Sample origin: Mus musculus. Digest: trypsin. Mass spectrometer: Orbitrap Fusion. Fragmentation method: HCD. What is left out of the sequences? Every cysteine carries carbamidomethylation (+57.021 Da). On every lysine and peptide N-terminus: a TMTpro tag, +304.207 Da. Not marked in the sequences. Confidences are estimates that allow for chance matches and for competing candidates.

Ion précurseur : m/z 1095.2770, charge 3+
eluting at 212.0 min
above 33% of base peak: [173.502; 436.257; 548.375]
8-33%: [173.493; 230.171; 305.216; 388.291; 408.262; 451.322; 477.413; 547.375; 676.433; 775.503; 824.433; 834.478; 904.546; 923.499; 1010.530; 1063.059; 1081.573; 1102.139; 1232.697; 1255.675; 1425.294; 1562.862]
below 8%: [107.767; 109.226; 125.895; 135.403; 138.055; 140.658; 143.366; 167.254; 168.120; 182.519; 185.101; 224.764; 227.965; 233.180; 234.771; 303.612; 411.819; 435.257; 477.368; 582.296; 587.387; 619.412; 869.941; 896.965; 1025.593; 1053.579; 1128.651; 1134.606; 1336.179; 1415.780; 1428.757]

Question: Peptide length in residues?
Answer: It contains 24 residues.

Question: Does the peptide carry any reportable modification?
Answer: No.

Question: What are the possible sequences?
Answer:
#1 MPSFGVSAPGKPSQEASLEVGAPK	very strong

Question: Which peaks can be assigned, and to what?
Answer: 451.322 is y1, 548.375 is y2, 619.412 is y3, 676.433 is y4, 775.503 is y5, 904.546 is y6, 1102.139 is y16 2+, 436.257 is b1, 824.433 is b5, 923.499 is b6, 1010.530 is b7, 1081.573 is b8, 834.478 is b11 2+, 1415.780 is y11-NH3, 1128.651 is y17-H2O 2+, 408.262 is a1, 1053.579 is a8, 587.387 is int. PGK, 305.216 is intact tag

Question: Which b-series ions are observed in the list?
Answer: b1, b5, b6, b7, b8 and b11.

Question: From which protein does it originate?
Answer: AHNAK nucleoprotein 2 (Ahnak2, A0A7N9VR94), residues 1711 to 1734.

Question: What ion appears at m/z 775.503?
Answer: It is y5 at m/z 775.503: the last 5 residues (VGAPK), charge 1+.